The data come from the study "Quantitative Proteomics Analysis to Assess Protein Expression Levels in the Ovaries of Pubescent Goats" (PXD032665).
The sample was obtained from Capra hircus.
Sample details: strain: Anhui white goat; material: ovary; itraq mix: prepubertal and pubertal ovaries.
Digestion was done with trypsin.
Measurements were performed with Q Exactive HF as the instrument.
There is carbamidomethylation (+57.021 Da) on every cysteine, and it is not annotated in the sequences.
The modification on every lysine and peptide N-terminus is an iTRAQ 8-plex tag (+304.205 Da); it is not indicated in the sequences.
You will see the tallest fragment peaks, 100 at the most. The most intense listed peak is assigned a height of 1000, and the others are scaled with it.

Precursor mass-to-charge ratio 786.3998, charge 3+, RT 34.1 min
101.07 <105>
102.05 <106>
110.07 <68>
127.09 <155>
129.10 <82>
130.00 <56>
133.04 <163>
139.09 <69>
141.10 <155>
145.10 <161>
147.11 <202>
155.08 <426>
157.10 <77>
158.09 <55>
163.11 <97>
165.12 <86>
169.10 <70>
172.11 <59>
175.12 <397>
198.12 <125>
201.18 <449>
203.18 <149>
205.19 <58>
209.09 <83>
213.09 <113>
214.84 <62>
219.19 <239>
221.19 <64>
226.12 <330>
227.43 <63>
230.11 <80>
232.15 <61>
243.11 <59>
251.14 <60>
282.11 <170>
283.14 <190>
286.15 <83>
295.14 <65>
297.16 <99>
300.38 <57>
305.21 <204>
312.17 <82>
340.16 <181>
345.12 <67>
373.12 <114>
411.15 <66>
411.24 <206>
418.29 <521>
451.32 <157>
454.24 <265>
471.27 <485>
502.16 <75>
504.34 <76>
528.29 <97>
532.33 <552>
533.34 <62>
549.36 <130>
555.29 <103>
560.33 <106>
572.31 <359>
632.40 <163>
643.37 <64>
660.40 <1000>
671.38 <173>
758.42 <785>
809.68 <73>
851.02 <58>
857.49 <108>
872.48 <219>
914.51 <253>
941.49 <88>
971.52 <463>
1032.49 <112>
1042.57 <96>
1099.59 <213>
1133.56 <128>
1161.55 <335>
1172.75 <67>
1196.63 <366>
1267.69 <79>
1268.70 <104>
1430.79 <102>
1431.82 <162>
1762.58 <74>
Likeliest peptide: LNQPDCEPGAGGVSVTPAQR
Certainty: confident
Not ruled out: nothing close
Modifications: only the fixed ones; Molecular formula: C91[13C]7H161N30[15N]O34S; Matched intensity: 69%; Backbone bonds with an ion: 15 of 19; Precursor neutral mass: 2356.178 Da
Marked peaks:
101.07 imm Q
102.05 imm E
127.09 internal-PG-CO
129.10 internal-GV-CO
133.04 imm C(cam)
141.10 internal-PA-CO
155.08 internal-PG
157.10 internal-GV
158.09 y1-NH3
169.10 internal-PA
175.12 y1
198.12 internal-QP-CO
213.09 internal-PD
226.12 internal-QP
243.11 internal-NQ
283.14 internal-PGAG
286.15 y2-NH3
297.16 internal-PAQ
305.21 tag ion
340.16 internal-NQP
418.29 b1
454.24 y4-NH3
471.27 y4
502.16 internal-PDCE
504.34 a2
532.33 b2
555.29 y5-NH3
572.31 y5
632.40 a3
643.37 b3-NH3
660.40 b3
671.38 y6
758.42 y7
857.49 y8
872.48 b5
914.51 y9
971.52 y10
1042.57 y11
1099.59 y12
1133.56 a7
1161.55 b7
1196.63 y13